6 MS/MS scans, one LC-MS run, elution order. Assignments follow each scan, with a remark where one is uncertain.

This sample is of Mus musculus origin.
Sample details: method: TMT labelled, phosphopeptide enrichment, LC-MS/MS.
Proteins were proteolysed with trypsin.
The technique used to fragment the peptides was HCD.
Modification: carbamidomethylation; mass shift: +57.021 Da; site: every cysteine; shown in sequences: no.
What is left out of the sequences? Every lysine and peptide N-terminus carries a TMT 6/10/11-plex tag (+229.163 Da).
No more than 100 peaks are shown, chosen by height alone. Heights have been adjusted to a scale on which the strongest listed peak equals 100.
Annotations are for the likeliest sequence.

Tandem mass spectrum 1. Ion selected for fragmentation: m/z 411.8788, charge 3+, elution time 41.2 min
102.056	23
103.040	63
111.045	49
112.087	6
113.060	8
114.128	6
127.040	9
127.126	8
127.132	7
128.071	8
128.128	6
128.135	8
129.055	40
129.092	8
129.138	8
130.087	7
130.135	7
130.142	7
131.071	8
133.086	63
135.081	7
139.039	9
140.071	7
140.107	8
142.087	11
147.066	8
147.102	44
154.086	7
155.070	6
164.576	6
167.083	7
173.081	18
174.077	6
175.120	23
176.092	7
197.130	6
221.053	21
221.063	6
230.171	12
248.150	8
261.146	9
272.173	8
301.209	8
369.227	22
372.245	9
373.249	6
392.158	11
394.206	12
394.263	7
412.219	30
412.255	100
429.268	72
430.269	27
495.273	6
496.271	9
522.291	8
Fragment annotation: y1 +R = 175.120, y2 +P = 272.173, y3 +P = 369.227, b1 +A = 301.209, b2 +A = 372.245, b3 +G = 429.268, imm. R-NH3 = 112.087, tag ion = 230.171, reporter = 127.126, reporter = 127.132, reporter = 128.128, reporter = 128.135, reporter = 129.138, reporter = 130.135, reporter = 130.142, b3 13C = 430.269
Putative IDs:
1. AAGPATS(+79.97)PPR [probable]
2. AAGPAT(+79.97)SPPR [unlikely]
These differ only in where the modification sits.
Mods: phosphorylation on S7

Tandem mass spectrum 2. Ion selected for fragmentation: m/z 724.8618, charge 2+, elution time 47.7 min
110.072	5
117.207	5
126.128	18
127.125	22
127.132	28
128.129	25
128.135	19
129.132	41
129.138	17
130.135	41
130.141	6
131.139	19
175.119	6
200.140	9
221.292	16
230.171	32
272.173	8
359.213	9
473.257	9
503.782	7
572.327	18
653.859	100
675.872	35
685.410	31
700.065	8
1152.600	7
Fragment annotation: y1 +R = 175.119, b1 +E = 359.213, b2 +N = 473.257, b3 +V = 572.327, b4 +L = 685.410, b7 2+ +PHS = 503.782, p-H3PO4 2+ = 675.872, imm. H = 110.072, tag ion = 230.171, reporter = 126.128, reporter = 127.125, reporter = 127.132, reporter = 128.129, reporter = 128.135, reporter = 129.132, reporter = 129.138, reporter = 130.135, reporter = 130.141, reporter = 131.139
Putative IDs:
1. ENVLPHSTS(+79.97)R [possible]
2. ENVLPHST(+79.97)SR [unlikely]
3. ENVLPHS(+79.97)TSR [unlikely]
These differ only in where the modification sits.

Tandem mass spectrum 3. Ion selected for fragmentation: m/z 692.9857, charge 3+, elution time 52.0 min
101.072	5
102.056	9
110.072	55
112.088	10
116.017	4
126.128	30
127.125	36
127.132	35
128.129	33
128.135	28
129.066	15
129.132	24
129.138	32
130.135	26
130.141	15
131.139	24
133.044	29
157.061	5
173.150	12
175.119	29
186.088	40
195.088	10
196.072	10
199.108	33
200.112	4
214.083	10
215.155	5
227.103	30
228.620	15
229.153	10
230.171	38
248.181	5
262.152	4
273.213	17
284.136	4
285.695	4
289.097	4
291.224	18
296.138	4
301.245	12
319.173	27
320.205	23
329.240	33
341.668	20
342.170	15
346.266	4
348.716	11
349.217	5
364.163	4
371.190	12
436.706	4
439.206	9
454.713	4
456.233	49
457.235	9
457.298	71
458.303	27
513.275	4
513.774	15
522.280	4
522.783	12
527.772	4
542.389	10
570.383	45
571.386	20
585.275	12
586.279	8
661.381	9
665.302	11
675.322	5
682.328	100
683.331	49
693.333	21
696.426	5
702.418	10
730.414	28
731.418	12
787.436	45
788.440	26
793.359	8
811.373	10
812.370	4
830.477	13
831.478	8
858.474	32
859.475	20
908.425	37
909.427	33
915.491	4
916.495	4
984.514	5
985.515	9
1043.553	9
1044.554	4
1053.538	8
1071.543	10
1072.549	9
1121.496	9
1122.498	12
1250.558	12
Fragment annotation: y1 +R = 175.119, y2 +S = 262.152, y3 +G = 319.173, y4 +H = 456.233, y4 2+ = 228.620, y5 +E = 585.275, y6 +P = 682.328, y6 2+ = 341.668, y7 +E = 811.373, y8 +P = 908.425, y8 2+ = 454.713, b1 +V = 329.240, b2 +Q = 457.298, b3 +L = 570.383, b4 +C = 730.414, b5 +G = 787.436, b6 +A = 858.474, b7 +G = 915.491, y4-NH3 = 439.206, y5-H2O 2+ = 284.136, y6-NH3 = 665.302, y7-H2O = 793.359, y11-H3PO4 = 1121.496, b8-H2O = 984.514, b9-H3PO4 = 1071.543, a1 = 301.245, a3 = 542.389, a4 = 702.418, a6 = 830.477, int. GA = 129.066, int. GAG = 186.088, int. HG = 195.088, int. PE-CO = 199.108, int. PE = 227.103, int. CGA = 289.097, int. PEH = 364.163, imm. Q = 101.072, imm. E = 102.056, imm. H = 110.072, imm. R-NH3 = 112.088, imm. C(cam) = 133.044, tag ion = 230.171, reporter = 126.128, reporter = 127.125, reporter = 127.132, reporter = 128.129, reporter = 128.135, reporter = 129.132, reporter = 129.138, reporter = 130.135, reporter = 130.141, reporter = 131.139, int. PE-CO 13C = 200.112, y6 2+ 13C = 342.170, y4 13C = 457.235, b2 13C = 458.303, b3 13C = 571.386, y5 13C = 586.279, y6 13C = 683.331, b4 13C = 731.418, b5 13C = 788.440, y7 13C = 812.370, a6 13C = 831.478, b6 13C = 859.475, y8 13C = 909.427, b7 13C = 916.495, b9-H3PO4 13C = 1072.549, y11-H3PO4 13C = 1122.498
Putative IDs:
1. VQLCGAGSS(+79.97)PEPEHGSR [likely]
2. VQLCGAGS(+79.97)SPEPEHGSR [unlikely]
These differ only in where the modification sits.

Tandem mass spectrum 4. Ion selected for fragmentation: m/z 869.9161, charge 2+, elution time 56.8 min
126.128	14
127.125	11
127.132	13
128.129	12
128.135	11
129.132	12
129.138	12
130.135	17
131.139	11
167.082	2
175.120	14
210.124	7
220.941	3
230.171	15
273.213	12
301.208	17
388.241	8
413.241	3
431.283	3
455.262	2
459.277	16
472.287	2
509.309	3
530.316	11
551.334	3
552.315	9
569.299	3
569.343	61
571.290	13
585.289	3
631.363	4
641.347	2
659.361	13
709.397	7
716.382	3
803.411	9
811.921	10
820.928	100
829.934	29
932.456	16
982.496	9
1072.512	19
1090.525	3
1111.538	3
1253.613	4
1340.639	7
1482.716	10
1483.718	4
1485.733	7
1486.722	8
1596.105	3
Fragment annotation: y1 +R = 175.120, y4 +PSL = 472.287, y5 +P = 569.343, b1 +A = 301.208, b2 +S = 388.241, b3 +A = 459.277, b4 +A = 530.316, b5 +E = 659.361, b6 +G = 716.382, b7 +S = 803.411, b8 +E = 932.456, y4-NH3 = 455.262, y5-H2O = 551.334, y5-NH3 = 552.315, y7-H3PO4 = 709.397, y10-H3PO4 = 982.496, y11-H3PO4 = 1111.538, y13-H3PO4 = 1253.613, y14-H3PO4 = 1340.639, b5-H2O = 641.347, b10-H3PO4 = 1072.512, a1 = 273.213, a3 = 431.283, a5 = 631.363, p-H3PO4 2+ = 820.928, tag ion = 230.171, reporter = 126.128, reporter = 127.125, reporter = 127.132, reporter = 128.129, reporter = 128.135, reporter = 129.132, reporter = 129.138, reporter = 130.135, reporter = 131.139
Putative IDs:
1. ASAAEGSEAS(+79.97)PPSLR [confident]
Mods: phosphorylation on S10

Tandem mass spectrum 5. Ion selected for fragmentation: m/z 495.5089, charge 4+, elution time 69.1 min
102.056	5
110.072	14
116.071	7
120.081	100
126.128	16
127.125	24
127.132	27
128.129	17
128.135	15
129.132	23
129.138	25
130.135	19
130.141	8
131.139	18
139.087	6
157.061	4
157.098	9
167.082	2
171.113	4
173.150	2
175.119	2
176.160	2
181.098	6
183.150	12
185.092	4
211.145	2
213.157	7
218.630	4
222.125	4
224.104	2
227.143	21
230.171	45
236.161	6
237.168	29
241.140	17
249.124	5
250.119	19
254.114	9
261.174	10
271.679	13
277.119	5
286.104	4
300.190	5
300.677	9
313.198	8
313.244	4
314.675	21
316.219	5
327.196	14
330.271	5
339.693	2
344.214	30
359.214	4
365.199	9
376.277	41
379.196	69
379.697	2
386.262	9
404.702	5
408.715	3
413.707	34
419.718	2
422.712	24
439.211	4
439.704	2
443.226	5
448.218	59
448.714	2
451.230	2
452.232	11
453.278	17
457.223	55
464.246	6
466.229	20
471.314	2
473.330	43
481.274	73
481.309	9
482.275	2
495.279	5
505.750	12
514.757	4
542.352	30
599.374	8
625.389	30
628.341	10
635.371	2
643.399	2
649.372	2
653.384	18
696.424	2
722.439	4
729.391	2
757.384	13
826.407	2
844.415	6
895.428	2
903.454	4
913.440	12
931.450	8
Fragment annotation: y1 +K = 376.277, y2 +P = 473.330, y2 2+ = 237.168, y5 2+ +PTS(+79.97) = 419.718, b1 +N = 344.214, b2 +H = 481.274, b2 2+ = 241.140, b3 +F = 628.341, b3 2+ = 314.675, b4 +E = 757.384, b4 2+ = 379.196, b5 +S = 844.415, b5 2+ = 422.712, b6 +S = 931.450, b6 2+ = 466.229, b7 2+ +P = 514.757, y3-H3PO4 = 542.352, y3-H3PO4 2+ = 271.679, y4-H3PO4 = 643.399, b2-NH3 = 464.246, b5-H2O = 826.407, b5-H2O 2+ = 413.707, b6-H2O = 913.440, b6-H2O 2+ = 457.223, b7-H2O 2+ = 505.750, a1 = 316.219, a2 = 453.278, a4 = 729.391, a6 = 903.454, int. SP-CO = 157.098, int. SP-H2O = 167.082, int. PL-CO = 183.150, int. SP = 185.092, int. PL = 211.145, int. FE-CO = 249.124, int. FE = 277.119, imm. E = 102.056, imm. H = 110.072, imm. F = 120.081, tag ion = 230.171, reporter = 126.128, reporter = 127.125, reporter = 127.132, reporter = 128.129, reporter = 128.135, reporter = 129.132, reporter = 129.138, reporter = 130.135, reporter = 130.141, reporter = 131.139, b4 2+ 13C = 379.697, b2 13C = 482.275
Putative IDs:
1. NHFESSPLPTS(+79.97)PK [confident]
Mods: phosphorylation on S11

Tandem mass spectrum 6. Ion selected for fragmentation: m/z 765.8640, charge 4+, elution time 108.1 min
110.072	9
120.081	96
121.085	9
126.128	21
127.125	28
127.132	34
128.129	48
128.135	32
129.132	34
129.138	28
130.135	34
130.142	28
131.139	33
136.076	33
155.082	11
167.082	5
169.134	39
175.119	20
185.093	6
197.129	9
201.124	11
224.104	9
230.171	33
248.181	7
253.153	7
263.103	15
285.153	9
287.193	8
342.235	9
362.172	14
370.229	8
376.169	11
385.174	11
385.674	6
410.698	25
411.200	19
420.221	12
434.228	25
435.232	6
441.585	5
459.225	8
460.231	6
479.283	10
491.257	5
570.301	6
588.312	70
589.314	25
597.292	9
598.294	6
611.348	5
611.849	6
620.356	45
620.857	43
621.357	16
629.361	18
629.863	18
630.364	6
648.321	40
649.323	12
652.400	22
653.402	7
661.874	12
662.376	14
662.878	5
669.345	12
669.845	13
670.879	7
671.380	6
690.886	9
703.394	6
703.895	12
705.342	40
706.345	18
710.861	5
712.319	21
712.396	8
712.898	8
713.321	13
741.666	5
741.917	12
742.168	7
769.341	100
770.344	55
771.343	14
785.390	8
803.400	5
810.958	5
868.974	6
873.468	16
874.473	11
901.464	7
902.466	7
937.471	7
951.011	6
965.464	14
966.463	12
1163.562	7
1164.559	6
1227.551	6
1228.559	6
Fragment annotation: y1 +R = 175.119, y4 +GST = 420.221, y5 +A = 491.257, y6 +P = 588.312, y9 +GGT = 803.400, y11 2+ +PK = 629.361, b1 +G = 287.193, b2 +M(+15.99) = 434.228, b3 +Y = 597.292, b4 +D = 712.319, b5 +G = 769.341, b7 +PV = 965.464, b9 +FD = 1227.551, y6-H2O = 570.301, y9-H2O = 785.390, y11-H2O 2+ = 620.356, y12-H3PO4 2+ = 670.879, y12-H2O 2+ = 710.861, b2-CH4SO = 370.229, b4-CH4SO = 648.321, b5-CH4SO = 705.342, b7-CH4SO = 901.464, b9-CH4SO = 1163.562, b18-NH3 2+ = 1228.559, a7 = 937.471, int. GP = 155.082, int. PV-CO = 169.134, int. PV = 197.129, int. FD = 263.103, int. VFD = 362.172, int. PVFD = 459.225, imm. F = 120.081, imm. Y = 136.076, tag ion = 230.171, reporter = 126.128, reporter = 127.125, reporter = 127.132, reporter = 128.129, reporter = 128.135, reporter = 129.132, reporter = 129.138, reporter = 130.135, reporter = 130.142, reporter = 131.139, imm. F 13C = 121.085, b2 13C = 435.232, y6 13C = 589.314, b3 13C = 598.294, y11-H2O 2+ 13C = 620.857, y11-H2O 2+ 13C2 = 621.357, y11 2+ 13C = 629.863, y11 2+ 13C2 = 630.364, b4-CH4SO 13C = 649.323, y12-H3PO4 2+ 13C = 671.380, b5-CH4SO 13C = 706.345, b4 13C = 713.321, b5 13C = 770.344, b5 13C2 = 771.343, b7-CH4SO 13C = 902.466, b7 13C = 966.463, b9-CH4SO 13C = 1164.559
Putative IDs:
1. GM(+15.99)YDGPVFDLTT(+79.97)T(+79.97)PKGGTPAGSTR [unlikely]
2. GM(+15.99)YDGPVFDLT(+79.97)TT(+79.97)PKGGTPAGSTR [unlikely]
3. GM(+15.99)YDGPVFDLTTT(+79.97)PKGGT(+79.97)PAGSTR [unlikely]
4. GM(+15.99)YDGPVFDLTT(+79.97)TPKGGT(+79.97)PAGSTR [unlikely]
These differ only in where the modification sits.